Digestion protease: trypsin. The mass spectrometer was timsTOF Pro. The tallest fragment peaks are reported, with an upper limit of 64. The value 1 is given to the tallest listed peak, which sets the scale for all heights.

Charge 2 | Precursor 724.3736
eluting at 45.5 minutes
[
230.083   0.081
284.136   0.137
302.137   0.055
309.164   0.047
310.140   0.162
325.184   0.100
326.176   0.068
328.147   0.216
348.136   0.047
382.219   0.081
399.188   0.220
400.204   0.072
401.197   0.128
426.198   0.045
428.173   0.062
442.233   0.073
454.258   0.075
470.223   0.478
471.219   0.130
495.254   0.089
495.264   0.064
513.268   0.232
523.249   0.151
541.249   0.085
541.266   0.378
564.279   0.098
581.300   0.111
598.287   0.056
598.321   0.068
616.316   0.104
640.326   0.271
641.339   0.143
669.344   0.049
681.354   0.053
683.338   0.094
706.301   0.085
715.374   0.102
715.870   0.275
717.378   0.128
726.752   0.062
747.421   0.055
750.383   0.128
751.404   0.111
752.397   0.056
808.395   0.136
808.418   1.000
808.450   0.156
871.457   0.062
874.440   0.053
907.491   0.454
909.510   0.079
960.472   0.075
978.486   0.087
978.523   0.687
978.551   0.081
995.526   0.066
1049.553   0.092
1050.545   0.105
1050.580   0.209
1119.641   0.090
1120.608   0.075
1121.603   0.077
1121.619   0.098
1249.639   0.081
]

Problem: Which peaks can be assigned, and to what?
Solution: y5 at 581.30 | y7 +AV at 751.40 | y8 +G at 808.42 | y9 +V at 907.49 | y10 +A at 978.52 | y11 +A at 1049.55 | y12 +A at 1120.61 | y13 +E at 1249.64 | b3 +PTE at 328.15 | b4 +A at 399.19 | b5 +A at 470.22 | b6 +A at 541.27 | b7 +V at 640.33 | y13-H2O++ at 616.32 | b3-H2O at 310.14 | b6-H2O at 523.25 | b9-H2O at 750.38 | b11-H2O at 978.49 | a6 at 513.27 | precursor-H2O++ at 715.37 | precursor-NH3++ at 715.87 | y12 isotope at 1121.60 | y12 isotope at 1121.62

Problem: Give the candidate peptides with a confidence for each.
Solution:
- PTEAAAVGAVEASFK - 0.99

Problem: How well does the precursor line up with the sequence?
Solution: We calculate m/z 724.3750, so the error is -1.9 ppm.

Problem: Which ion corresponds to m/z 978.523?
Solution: m/z 978.523 represents y10, namely the last 10 residues (AVGAVEASFK), charge 1+.